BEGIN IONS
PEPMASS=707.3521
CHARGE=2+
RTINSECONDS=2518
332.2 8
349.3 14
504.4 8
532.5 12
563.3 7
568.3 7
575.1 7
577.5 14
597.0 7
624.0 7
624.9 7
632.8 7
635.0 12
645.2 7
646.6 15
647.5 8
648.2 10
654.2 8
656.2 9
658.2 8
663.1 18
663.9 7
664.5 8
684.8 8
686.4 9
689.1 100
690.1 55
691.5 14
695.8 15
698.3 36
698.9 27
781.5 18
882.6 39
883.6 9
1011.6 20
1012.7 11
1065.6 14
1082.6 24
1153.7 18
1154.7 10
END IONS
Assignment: LFAAETAM[Oxidation]DVTTK (prob. 0.99)
Modified residues: oxidation on M8; Chemical formula: C61H100N14O22S; Precursor mass error: +2.8 ppm; Backbone bonds with an ion: 7 of 12; Observed mass: 1412.690 Da
Fragment matches: 882.6 (y8), 698.3 (prec-H2O^2), 1082.6 (y10), 1011.6 (y9), 781.5 (y7), 1153.7 (y11), 1065.6 (b10 or y10-NH3), 577.5 (y11^2), 349.3 (y3), 532.5 (b5), 1012.7 (y9 M+1), 1154.7 (y11 M+1), 883.6 (y8 M+1), 686.4 (b7-H2O), 504.4 (a5), 563.3 (y5)

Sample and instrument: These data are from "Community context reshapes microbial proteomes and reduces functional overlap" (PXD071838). The digest was prepared with trypsin. Fragmentation | CID. Expect fragment mass errors of up to 0.5 m/z.